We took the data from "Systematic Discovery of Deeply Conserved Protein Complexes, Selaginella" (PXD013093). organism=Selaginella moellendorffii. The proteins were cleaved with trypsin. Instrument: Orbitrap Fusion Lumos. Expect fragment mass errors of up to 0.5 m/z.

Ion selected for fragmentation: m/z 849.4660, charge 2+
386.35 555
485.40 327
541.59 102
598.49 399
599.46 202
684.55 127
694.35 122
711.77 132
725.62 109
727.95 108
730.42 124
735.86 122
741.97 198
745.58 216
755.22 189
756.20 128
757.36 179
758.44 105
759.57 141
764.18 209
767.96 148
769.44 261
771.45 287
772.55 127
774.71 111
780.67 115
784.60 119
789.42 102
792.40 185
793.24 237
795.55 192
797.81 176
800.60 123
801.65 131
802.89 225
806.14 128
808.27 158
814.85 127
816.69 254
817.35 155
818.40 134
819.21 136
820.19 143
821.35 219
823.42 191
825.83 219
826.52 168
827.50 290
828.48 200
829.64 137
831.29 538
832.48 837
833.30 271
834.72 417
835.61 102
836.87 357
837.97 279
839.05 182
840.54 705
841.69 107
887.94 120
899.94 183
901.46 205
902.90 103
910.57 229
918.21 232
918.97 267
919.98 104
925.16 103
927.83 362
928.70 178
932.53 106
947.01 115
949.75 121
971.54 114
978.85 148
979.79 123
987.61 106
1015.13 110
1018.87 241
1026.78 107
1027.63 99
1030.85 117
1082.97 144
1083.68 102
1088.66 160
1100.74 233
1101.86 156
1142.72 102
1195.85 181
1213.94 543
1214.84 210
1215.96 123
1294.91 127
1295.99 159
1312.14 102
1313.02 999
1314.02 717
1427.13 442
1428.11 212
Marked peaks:
386.35 → y3
485.40 → y4
598.49 → y5
711.77 → y6
927.83 → y8
821.35 → y14^2
771.45 → b7
987.61 → b9
1100.74 → b10
1213.94 → b11
1313.02 → b12
1195.85 → b11-H2O
1294.91 → b12-H2O
1427.13 → y12 or b13
599.46 → y5 13C
772.55 → b7 13C
928.70 → y8 13C
1101.86 → b10 13C
1214.84 → b11 13C
1314.02 → b12 13C
Candidates, best first:
  GTIEWAISELIVNPR [firm, 99%]
PTMs: none
Calculated mass: 1696.9148 Da
Mass error: +1.5 ppm
Intensity explained: 31%
Backbone bonds with an ion: 6 of 14
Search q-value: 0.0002
Precursor neutral mass: 1696.917 Da
Residues whose order the peaks leave open: T2-I7, S8-E9, N13-R15